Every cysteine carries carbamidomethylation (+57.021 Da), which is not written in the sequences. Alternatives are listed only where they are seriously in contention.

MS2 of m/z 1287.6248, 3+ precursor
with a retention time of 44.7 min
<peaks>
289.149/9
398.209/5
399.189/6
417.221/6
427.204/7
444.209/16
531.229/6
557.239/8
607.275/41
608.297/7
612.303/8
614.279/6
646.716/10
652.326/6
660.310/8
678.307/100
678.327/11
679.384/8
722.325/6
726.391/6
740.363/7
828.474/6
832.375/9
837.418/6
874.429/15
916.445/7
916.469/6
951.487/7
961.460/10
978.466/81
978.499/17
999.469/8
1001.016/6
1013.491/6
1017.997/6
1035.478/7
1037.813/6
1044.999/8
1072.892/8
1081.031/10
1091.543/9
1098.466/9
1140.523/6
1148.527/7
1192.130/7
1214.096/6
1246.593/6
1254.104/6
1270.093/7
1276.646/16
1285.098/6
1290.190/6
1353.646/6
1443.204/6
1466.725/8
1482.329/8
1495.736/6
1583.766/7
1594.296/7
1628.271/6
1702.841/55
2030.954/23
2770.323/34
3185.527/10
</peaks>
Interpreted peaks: 678.307 [b7]; 978.466 [y9]; 1702.841 [y16]; 607.275 [b6]; 2770.323 [b29]; 2030.954 [b21]; 444.209 [b5]; 874.429 [b9]; 961.460 [b10]; 1091.543 [y10]; 1583.766 [y32-NH3++]; 1246.593 [b13]; 399.189 [internal APET]
Match: AASDVYAPVSGEVIEGN(+0.98)GELAGAPETVNALPESGGWFAK (prob. 60%); or AASDVYAPVSGEVIEGNGELAGAPETVNALPESGGWFAK at M+1 (prob. 20%)
Precursor neutral mass: 3859.853 Da

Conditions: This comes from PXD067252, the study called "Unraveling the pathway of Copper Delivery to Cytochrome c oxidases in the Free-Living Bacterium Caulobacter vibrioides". Biological source: Caulobacter vibrioides NA1000. The enzyme used for digestion was trypsin. Mass spectrometer: timsTOF Pro.